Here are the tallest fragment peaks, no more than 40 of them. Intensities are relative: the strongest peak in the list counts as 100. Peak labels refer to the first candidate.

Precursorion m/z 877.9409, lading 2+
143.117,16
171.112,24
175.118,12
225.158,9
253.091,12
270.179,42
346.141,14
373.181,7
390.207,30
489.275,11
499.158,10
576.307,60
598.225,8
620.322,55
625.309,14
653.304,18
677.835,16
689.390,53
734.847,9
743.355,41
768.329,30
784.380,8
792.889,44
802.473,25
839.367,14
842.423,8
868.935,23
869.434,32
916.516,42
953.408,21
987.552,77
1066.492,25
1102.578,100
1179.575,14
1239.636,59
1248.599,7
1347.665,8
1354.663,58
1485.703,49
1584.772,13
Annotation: y1 +R (175.118), y3 +SQ (390.207), y4 +V (489.275), y5 +S (576.307), y6 +I (689.390), y7 +I (802.473), y8 +N (916.516), y9 +A (987.552), y10 +D (1102.578), y11 +H (1239.636), y11^2+ (620.322), y12 +D (1354.663), y12^2+ (677.835), y13 +M (1485.703), y13^2+ (743.355), y14 +V (1584.772), y14^2+ (792.889), y15^2+ +V (842.423), b2 +AV (171.112), b3 +V (270.179), b6 +MDH (653.304), b7 +D (768.329), b8 +A (839.367), b9 +N (953.408), b10 +I (1066.492), b11 +I (1179.575), y3-17 (373.181), y13-17^2+ (734.847), y14-17^2+ (784.380), b12-18 (1248.599), b13-18 (1347.665), a2 (143.117), a6 (625.309), precursor-18^2+ (868.935), precursor-17^2+ (869.434), DH internal (253.091), VMD internal (346.141), MDHD internal (499.158)
Assignment: AVVMDHDANIISVSQR, 0.99
PTMs: none
Elemental formula: C73H123N23O25S
Matched intensity: 98%
Bond coverage: 14 of 15
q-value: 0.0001
Measured neutral mass: 1753.867 Da
Residues the ladder does not order: S14-Q15

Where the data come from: Proteolytic enzyme: trypsin. Acquired on Orbitrap Fusion Lumos with HCD.